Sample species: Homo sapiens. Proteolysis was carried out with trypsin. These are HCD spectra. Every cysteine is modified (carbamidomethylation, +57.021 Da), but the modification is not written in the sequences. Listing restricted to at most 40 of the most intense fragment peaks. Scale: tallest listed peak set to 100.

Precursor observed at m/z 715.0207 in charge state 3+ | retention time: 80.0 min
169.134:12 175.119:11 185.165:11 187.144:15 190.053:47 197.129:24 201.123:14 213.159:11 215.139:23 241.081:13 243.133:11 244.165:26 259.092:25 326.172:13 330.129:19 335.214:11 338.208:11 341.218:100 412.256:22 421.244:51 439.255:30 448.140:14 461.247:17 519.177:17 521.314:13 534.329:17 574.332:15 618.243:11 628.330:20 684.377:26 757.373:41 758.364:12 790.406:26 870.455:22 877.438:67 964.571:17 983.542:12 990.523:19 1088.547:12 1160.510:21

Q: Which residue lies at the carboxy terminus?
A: Lysine, symbol K.

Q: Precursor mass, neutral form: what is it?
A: M = (m/z − 1.00728) × 3 = 2142.040 Da.

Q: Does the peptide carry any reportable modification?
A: Yes, this peptide carries acetylation on the N-terminus and oxidation on M1.

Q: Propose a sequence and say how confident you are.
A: (ac)-M(ox)EEAVGKVEELIESEAPPK
Probability: 99%

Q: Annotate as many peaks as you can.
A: y_2 +PK (244.165), y_3 +P (341.218), y_4 +A (412.256), y_6 +SE (628.330), y_7 +E (757.373), y_8 +I (870.455), y_9 +L (983.542), b_1 +(ac)-M(ox) (190.053), b_3 +EE (448.140), b_4 +A (519.177), b_5 +V (618.243), b_10 (1160.510), b_13 2+ +LIE (758.364), internal EL-CO (215.139), internal EE-H2O (241.081), internal EL (243.133), internal EE (259.092), internal EEA (330.129)

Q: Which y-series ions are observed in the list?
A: y2, y3, y4, y6, y7, y8 and y9.

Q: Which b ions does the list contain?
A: b1, b3, b4, b5, b10 and b13.